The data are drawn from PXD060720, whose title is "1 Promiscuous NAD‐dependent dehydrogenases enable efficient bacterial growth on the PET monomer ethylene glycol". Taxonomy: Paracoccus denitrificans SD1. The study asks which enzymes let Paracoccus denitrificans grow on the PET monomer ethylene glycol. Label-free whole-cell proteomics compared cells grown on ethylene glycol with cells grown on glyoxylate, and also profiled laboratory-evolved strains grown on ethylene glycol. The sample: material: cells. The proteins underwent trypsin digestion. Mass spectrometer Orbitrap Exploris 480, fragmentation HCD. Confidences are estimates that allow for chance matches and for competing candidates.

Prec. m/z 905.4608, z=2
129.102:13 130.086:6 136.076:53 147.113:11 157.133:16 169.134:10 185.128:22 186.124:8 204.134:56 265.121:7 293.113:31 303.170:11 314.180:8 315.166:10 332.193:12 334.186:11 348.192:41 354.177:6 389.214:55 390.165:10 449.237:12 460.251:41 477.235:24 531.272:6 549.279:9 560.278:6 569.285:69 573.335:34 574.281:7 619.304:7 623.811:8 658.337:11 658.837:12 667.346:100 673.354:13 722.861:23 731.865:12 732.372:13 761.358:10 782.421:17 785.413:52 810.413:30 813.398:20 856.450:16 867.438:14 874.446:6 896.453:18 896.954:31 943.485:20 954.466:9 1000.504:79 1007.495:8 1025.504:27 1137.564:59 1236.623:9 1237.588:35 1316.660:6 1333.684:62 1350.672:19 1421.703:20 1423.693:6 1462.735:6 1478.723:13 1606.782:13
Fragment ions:
y1 147.11
y2 204.13
y3 332.19
y4 389.21
y5 460.25
y6 573.34
y8 785.41
y9 856.45
y10 943.49
y11 1000.50
y12 1137.56
y12²⁺ 569.29
y13 1236.62
y14 1333.68
y14²⁺ 667.35
y15 1462.74
y15²⁺ 731.87
y16²⁺ 813.40
b2 185.13
b3 348.19
b4 477.24
b5 574.28
b6 673.35
b7 810.41
b8 867.44
b9 954.47
b10 1025.50
b12 1237.59
b13 1350.67
b14 1421.70
b15 1478.72
b16 1606.78
y1-H2O 129.10
y1-NH3 130.09
y2-H2O 186.12
y3-H2O 314.18
y3-NH3 315.17
y12-H2O²⁺ 560.28
y14-NH3 1316.66
y14-H2O²⁺ 658.34
y14-NH3²⁺ 658.84
y15-H2O²⁺ 722.86
b10-H2O 1007.50
a2 157.13
a4 449.24
a7 782.42
precursor-H2O²⁺ 896.45
precursor-NH3²⁺ 896.95
int YE 293.11
int PVH 334.19
int YEP 390.17
int PVHGSA 549.28
imm(Y) 136.08
y15²⁺ M+1 732.37
Suggested sequence: ALYEPVHGSAPDIAGQGK - very high, 99%
Modifications: none
Theoretical neutral mass: 1808.9057 Da
Precursor mass error: +0.7 ppm
Intensity explained: 95%
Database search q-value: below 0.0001
Protein match: 3-isopropylmalate dehydrogenase (leuB, A1AZ60)
Taxon: Paracoccus denitrificans
Precursor neutral mass: 1808.907 Da